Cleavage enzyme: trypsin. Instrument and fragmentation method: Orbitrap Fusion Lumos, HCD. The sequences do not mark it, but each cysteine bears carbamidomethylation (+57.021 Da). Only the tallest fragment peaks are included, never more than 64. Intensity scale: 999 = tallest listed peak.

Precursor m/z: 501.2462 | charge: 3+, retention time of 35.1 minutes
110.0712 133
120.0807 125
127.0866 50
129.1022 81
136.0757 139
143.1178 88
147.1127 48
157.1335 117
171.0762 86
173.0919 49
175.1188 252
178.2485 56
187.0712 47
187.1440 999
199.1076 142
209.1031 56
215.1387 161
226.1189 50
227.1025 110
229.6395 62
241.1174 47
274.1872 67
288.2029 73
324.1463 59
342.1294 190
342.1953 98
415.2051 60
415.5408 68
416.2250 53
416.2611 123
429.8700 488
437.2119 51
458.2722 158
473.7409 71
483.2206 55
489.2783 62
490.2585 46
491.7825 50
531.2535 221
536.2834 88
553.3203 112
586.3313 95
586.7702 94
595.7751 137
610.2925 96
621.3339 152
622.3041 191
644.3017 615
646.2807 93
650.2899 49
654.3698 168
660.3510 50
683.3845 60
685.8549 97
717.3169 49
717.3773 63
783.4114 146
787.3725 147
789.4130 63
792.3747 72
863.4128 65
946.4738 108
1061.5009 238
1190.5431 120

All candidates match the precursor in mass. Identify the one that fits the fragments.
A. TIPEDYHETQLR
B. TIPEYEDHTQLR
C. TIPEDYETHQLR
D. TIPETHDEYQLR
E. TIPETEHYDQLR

Candidate C.

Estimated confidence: firm
Peak assignments: 187.1440 [a2], 644.3017 [y10++], 429.8700 [y10+++], 175.1188 [y1], 1061.5009 [y8], 531.2535 [y8++], 342.1294 [int PED], 654.3698 [y5], 215.1387 [b2], 783.4114 [y6], 199.1076 [int PE-CO], 136.0757 [imm(Y)], 595.7751 [y9++], 110.0712 [imm(H)], 416.2611 [y3], 1190.5431 [y9], 553.3203 [y4], 227.1025 [int PE], 946.4738 [y7], 586.7702 [y9-H2O++], 288.2029 [y2], 473.7409 [y7++]